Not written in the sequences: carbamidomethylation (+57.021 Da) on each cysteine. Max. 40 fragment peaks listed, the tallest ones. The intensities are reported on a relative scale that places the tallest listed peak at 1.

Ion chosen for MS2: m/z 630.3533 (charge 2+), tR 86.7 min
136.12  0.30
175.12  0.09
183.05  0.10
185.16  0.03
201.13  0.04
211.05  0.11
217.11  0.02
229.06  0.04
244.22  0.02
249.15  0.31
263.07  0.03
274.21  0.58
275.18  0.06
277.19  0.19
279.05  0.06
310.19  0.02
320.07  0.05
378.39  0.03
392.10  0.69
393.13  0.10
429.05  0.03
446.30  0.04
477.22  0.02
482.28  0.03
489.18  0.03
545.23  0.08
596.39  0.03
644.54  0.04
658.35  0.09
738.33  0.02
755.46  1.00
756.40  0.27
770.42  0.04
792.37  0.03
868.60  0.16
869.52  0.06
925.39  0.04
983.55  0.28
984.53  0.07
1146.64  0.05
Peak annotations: 175.12 y1; 274.21 y2; 446.30 y4; 545.23 y5; 658.35 y6; 755.46 y7; 378.39 y7(2+); 868.60 y8; 983.55 y9; 1146.64 y10; 277.19 b2; 392.10 b3; 249.15 a2; 477.22 a4; 136.12 Imm-Y; 393.13 b3+i; 756.40 y7+i; 869.52 y8+i; 984.53 y9+i
Matches: {"LYDLPIVGDVR": "99%"}
Formula: C58H94N14O17; Intensity explained: 83%; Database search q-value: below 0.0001; Residues whose order the peaks leave open: G8-D9

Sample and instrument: The biological source of the sample is Mycolicibacterium smegmatis. Protein digestion was performed with trypsin. The experiment used Orbitrap Fusion as its mass spectrometer. Fragment tolerance: 0.5 m/z.